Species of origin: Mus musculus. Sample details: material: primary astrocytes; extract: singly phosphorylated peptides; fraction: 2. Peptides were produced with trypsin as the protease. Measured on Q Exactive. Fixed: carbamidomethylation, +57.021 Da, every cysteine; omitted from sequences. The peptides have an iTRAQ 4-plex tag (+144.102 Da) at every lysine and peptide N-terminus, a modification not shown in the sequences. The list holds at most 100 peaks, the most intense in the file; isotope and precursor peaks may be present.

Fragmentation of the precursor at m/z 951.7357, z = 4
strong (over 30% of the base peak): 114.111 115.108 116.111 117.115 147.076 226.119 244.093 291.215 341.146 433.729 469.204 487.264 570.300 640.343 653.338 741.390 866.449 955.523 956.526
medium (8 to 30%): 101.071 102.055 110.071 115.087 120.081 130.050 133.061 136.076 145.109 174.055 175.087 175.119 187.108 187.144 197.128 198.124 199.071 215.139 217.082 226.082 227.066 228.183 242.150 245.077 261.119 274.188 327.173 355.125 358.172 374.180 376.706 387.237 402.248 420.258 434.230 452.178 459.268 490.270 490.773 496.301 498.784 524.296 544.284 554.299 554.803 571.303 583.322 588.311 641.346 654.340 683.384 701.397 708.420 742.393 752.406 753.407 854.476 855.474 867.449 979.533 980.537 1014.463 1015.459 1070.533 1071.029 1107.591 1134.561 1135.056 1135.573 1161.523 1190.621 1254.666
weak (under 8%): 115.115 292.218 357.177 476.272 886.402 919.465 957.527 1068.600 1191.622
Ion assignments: 291.215 -> y1, 420.258 -> y2, 583.322 -> y3, 640.343 -> y4, 741.390 -> y5, 854.476 -> y6, 955.523 -> y7, 1068.600 -> y8, 387.237 -> b2, 524.296 -> b3, 653.338 -> b4, 327.173 -> b4²⁺, 752.406 -> b5, 376.706 -> b5²⁺, 866.449 -> b6, 433.729 -> b6²⁺, 979.533 -> b7, 490.270 -> b7²⁺, 1107.591 -> b8, 554.299 -> b8²⁺, 1254.666 -> b9, 1070.533 -> b16²⁺, 1134.561 -> b17²⁺, 274.188 -> y1-NH3, 402.248 -> y2-H2O, 496.301 -> a3, 187.144 -> int(IT-CO), 197.128 -> int(IT-H2O), 198.124 -> int(QP-CO), 215.139 -> int(IT), 226.119 -> int(QP), 242.150 -> int(IQ), 244.093 -> int(QD), 341.146 -> int(PQD), 357.177 -> int(DQI), 469.204 -> int(QPQD), 101.071 -> Imm-Q, 102.055 -> Imm-E, 110.071 -> Imm-H, 120.081 -> Imm-F, 136.076 -> Imm-Y, 145.109 -> whole tag, 114.111 -> reporter ion, 115.108 -> reporter ion, 115.115 -> reporter ion, 116.111 -> reporter ion, 117.115 -> reporter ion, 292.218 -> y1 isotope, 434.230 -> b6²⁺ isotope, 490.773 -> b7²⁺ isotope, 554.803 -> b8²⁺ isotope, 641.346 -> y4 isotope, 654.340 -> b4 isotope, 742.393 -> y5 isotope, 753.407 -> b5 isotope, 855.474 -> y6 isotope, 867.449 -> b6 isotope, 956.526 -> y7 isotope, 957.527 -> y7 2nd isotope, 980.537 -> b7 isotope, 1071.029 -> b16²⁺ isotope, 1135.056 -> b17²⁺ isotope
Proposed sequence: LEHEVNIQFPDKDDGNQPQDQITITGYEK (0.99)
Calculated monoisotopic mass: 3802.9015 Da
Error: +3.2 ppm
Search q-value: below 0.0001
From protein: Vigilin (Hdlbp, Q8VDJ3)
Residues: 1080-1108
Organism: Mus musculus